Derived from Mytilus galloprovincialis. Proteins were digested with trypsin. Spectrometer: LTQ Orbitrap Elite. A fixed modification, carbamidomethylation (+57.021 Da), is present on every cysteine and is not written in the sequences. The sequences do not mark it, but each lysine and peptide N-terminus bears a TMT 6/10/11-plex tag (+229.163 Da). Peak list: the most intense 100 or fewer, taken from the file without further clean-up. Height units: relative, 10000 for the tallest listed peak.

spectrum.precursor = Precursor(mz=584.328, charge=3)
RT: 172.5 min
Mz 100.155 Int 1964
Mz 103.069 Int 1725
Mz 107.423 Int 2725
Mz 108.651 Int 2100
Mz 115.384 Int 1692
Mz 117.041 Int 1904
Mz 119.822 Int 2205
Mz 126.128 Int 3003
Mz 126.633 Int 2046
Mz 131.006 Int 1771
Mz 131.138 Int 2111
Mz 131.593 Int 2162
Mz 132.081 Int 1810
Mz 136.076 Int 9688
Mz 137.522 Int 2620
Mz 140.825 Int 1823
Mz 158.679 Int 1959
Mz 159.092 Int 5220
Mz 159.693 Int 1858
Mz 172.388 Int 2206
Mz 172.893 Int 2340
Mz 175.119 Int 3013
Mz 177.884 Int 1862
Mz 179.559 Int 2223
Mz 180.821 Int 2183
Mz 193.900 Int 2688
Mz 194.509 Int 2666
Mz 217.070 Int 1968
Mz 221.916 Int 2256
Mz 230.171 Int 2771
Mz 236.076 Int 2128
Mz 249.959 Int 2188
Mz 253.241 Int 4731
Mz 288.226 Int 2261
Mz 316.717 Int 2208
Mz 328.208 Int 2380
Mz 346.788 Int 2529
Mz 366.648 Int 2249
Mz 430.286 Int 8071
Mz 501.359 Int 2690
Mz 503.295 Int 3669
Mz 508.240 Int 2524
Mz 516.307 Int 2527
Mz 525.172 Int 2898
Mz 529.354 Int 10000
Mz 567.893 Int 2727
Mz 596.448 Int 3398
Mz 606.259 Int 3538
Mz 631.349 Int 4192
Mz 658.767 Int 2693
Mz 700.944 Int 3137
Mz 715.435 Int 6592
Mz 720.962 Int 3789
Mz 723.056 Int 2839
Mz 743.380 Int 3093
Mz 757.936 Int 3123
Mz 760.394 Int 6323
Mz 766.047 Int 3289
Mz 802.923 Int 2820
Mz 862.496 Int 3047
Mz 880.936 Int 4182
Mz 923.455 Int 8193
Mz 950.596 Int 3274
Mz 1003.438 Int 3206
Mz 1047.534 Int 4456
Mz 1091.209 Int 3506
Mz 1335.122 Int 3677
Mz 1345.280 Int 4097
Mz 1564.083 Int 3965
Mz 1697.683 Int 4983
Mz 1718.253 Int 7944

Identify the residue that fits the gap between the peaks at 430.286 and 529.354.
With a residue mass of 99.068, valine (V) matches the gap of 99.068.

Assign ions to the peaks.
175.119 [y1]; 503.295 [y4]; 631.349 [y5]; 760.394 [y6]; 923.455 [y7]; 430.286 [b2]; 529.354 [b3]; 715.435 [b4]; 501.359 [a3]; 136.076 [Imm-Y]; 159.092 [Imm-W]; 230.171 [intact tag]; 126.128 [reporter ion]; 131.138 [reporter ion]

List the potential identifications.
ISVWLYEQTNLR
P(correct): 99%
Runners-up: none

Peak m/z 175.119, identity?
The peak at m/z 175.119 belongs to y1, i.e. the last residue (R), charge 1+.

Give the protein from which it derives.
Small nuclear ribonucleoprotein E (MGAL_10B018075, A0A8B6CP63), residues 30 to 41.

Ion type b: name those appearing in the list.
b2, b3 and b4.

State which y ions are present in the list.
y1, y4, y5, y6 and y7.